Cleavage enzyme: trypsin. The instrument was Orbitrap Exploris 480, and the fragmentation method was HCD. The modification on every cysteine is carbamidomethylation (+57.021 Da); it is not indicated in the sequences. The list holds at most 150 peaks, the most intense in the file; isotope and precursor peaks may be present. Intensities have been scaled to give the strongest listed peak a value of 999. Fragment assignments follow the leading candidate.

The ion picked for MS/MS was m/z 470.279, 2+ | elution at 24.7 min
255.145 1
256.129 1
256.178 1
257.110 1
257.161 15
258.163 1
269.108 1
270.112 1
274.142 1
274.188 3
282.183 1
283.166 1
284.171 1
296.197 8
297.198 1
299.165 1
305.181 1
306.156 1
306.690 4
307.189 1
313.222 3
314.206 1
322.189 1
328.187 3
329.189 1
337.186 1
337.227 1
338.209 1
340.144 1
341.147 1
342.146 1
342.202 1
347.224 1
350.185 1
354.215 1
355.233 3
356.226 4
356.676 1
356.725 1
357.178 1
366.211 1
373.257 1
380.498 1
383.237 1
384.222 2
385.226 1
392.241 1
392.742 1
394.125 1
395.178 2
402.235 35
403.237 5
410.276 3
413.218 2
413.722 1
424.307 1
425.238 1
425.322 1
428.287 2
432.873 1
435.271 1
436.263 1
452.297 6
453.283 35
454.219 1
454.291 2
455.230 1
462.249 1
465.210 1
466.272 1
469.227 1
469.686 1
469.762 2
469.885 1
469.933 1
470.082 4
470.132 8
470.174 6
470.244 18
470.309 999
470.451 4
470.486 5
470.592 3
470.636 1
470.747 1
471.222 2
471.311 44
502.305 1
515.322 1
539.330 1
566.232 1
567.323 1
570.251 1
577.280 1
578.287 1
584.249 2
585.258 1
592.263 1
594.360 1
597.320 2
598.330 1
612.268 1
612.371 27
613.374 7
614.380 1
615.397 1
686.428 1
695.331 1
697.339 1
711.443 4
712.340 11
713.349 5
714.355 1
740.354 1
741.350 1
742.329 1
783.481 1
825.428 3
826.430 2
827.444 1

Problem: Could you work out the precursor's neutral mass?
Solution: Mass (neutral) 938.543 Da, computed as (m/z − 1.00728) × 2.

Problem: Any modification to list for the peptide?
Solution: No modification to report.

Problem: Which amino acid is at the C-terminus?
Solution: Lysine (K).

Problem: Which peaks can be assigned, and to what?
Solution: 305.181 = y3 +GTK; 402.235 = y4 +P; 515.322 = y5 +I; 612.371 = y6 +P; 306.690 = y6^2+; 711.443 = y7 +V; 356.226 = y7^2+; 328.187 = b3 +DLV; 425.238 = b4 +P; 384.222 = y4-18; 594.360 = y6-18; 347.224 = y7-18^2+; 256.129 = int(PGT); 307.189 = y6^2+ isotope; 329.189 = b3 isotope; 356.725 = y7^2+ isotope; 385.226 = y4-18 isotope; 403.237 = y4 isotope; 613.374 = y6 isotope; 614.380 = y6 2nd isotope

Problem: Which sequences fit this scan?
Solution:
  DLVPIPGTK (confidence 99%)

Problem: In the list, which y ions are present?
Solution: y3, y4, y5, y6 and y7.

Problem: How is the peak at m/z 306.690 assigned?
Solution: The peak at m/z 306.690 is assigned to y6^2+, which represents the last 6 residues (PIPGTK), charge 2+.